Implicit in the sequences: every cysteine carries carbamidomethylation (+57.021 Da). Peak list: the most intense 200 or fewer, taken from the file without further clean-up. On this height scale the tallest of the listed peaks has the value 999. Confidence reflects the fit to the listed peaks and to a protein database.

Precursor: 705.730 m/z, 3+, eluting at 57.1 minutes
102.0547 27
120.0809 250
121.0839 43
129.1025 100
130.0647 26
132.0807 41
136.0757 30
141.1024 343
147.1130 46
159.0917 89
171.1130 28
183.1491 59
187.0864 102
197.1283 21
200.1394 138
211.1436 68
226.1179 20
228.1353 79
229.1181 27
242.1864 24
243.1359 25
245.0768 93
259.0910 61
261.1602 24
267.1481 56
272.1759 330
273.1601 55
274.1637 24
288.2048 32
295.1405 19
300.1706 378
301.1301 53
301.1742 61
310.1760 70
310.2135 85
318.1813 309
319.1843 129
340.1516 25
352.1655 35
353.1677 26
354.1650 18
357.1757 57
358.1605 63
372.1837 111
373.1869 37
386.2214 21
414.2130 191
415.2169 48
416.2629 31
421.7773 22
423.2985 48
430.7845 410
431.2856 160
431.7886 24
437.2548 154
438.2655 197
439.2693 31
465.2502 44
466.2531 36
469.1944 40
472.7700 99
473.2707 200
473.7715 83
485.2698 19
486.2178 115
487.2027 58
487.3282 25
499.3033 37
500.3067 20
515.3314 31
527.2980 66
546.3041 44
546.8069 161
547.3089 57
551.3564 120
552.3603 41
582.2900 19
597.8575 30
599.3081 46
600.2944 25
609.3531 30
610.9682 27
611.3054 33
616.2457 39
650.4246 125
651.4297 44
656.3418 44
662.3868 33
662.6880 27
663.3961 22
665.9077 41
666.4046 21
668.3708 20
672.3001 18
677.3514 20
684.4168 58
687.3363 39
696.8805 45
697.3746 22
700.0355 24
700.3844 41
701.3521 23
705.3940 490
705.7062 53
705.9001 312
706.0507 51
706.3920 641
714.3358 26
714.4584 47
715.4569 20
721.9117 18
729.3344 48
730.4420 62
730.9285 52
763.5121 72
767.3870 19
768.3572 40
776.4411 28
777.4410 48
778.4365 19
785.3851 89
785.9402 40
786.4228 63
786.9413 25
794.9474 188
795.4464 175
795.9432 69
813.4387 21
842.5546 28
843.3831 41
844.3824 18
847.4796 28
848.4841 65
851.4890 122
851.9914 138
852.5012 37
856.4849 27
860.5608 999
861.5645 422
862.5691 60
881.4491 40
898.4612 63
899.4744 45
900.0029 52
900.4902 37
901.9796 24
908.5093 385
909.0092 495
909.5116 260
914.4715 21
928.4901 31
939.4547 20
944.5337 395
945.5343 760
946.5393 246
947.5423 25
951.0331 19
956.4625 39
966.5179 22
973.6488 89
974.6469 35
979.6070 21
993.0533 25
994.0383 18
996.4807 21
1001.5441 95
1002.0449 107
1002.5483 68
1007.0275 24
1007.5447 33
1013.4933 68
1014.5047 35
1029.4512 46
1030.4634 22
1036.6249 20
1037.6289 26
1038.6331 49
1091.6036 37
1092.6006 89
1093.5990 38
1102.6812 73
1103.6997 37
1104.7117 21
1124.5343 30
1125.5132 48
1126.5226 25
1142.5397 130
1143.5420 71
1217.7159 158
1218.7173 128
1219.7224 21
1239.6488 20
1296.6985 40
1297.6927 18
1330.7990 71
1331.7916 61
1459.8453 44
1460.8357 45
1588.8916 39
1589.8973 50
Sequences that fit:
#1 LWNIEEIDEIPLVIKYK	99%
Modified residues: none
Chemical formula: C101H159N21O28
Calculated monoisotopic mass: 2114.1663 Da
Stretches of unproven order: I14-K15
Peak identities:
860.5608: y7
909.0092: y15 2+ iso1
861.5645: y7 iso1
430.7845: y7 2+
908.5093: y15 2+
300.1706: b2
272.1759: a2
909.5116: y15 2+ iso2
414.2130: b3
794.9474: y13 2+
795.4464: y13 2+ iso1
431.2856: y7 2+ iso1
1217.7159: y10
200.1394: internal NI-CO
851.9914: y14 2+ iso1
1142.5397: b9
1218.7173: y10 iso1
650.4246: y5
851.4890: y14 2+
551.3564: y4
486.2178: internal NIEE
1002.0449: y16 2+ iso1
129.1025: y1-H2O
1001.5441: y16 2+
245.0768: internal DE
159.0917: imm(W)
973.6488: y8
785.3851: b6
310.2135: internal PLV
228.1353: internal NI
1102.6812: y9
763.5121: y6
1330.7990: y11
1143.5420: b9 iso1
310.1760: y2
795.9432: y13 2+ iso2
211.1436: internal IP
1002.5483: y16 2+ iso2
1013.4933: b8
527.2980: b4
358.1605: internal EID
898.4612: b7
301.1742: b2 iso1
259.0910: internal EE
1331.7916: y11 iso1
862.5691: y7 iso2
183.1491: internal IP-CO
487.2027: internal EEID
357.1757: internal NIE
301.1301: internal WN
900.0029: y15-NH3 2+
1589.8973: y13 iso1
423.2985: internal IPLV
1125.5132: b9-NH3
415.2169: b3 iso1
714.4584: internal PLVIKY
147.1130: y1
1459.8453: y12
656.3418: b5
651.4297: y5 iso1
552.3603: y4 iso1
665.9077: y11 2+
768.3572: b6-NH3
785.9402: y13-H2O 2+
881.4491: b7-NH3
1588.8916: y13
499.3033: a4
1014.5047: b8 iso1
974.6469: y8 iso1
1124.5343: b9-H2O
136.0757: imm(Y)
229.1181: internal ID
102.0547: imm(E)
340.1516: internal EID-H2O
243.1359: internal IE
487.3282: y8 2+
1126.5226: b9-NH3 iso1
242.1864: internal IK
431.7886: y7 2+ iso2
386.2214: a3
666.4046: y11 2+ iso1
1219.7224: y10 iso2
715.4569: internal PLVIKY iso1
500.3067: a4 iso1
721.9117: y12-NH3 2+

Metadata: Sample details: run type: standard. These are HCD spectra. No biological sample was used; the peptides were synthesised.